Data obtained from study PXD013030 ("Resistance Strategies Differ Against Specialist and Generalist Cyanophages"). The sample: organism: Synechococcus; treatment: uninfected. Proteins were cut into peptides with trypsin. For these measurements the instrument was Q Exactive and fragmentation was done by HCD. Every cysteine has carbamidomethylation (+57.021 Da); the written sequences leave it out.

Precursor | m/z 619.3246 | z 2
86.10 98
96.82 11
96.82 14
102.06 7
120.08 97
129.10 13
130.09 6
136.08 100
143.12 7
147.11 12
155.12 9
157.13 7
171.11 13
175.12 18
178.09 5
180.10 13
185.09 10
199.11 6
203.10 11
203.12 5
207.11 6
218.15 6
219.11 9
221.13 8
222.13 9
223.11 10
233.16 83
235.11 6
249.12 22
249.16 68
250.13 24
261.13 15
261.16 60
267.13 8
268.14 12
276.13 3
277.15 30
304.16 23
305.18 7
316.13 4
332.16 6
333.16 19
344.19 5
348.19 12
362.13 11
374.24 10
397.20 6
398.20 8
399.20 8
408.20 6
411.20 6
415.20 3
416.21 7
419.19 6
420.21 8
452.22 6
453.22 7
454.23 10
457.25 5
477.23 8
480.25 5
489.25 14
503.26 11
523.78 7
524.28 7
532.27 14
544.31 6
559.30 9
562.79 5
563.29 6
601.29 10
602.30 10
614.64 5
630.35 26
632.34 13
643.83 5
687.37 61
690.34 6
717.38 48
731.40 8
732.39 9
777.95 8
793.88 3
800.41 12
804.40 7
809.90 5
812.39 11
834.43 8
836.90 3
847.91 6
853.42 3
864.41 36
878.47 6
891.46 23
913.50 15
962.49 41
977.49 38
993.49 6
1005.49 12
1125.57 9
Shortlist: {"LFLM(+15.99)SPIDSAK": "90%"}
Theoretical neutral mass: 1236.6424 Da; Precursor error: -6.3 ppm; Matched intensity: 40%; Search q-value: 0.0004; Order taken from the database: P6-I7
What each peak is:
86.10	imm. L/I
120.08	imm. F
233.16	a2
261.16	b2
717.38	y7
977.49	y9
864.41	y8
630.35	y6
913.50	y9-64
489.25	y9^2
129.10	y1-18
800.41	y8-64
147.11	y1
503.26	b4-18
374.24	b3
420.21	y4
305.18	y3
130.09	y1-17
218.15	y2
544.31	b5-64
563.29	y10^2 iso1
408.20	int(FLM(+15.99))
562.79	y10^2
480.25	y9-18^2
457.25	y9-64^2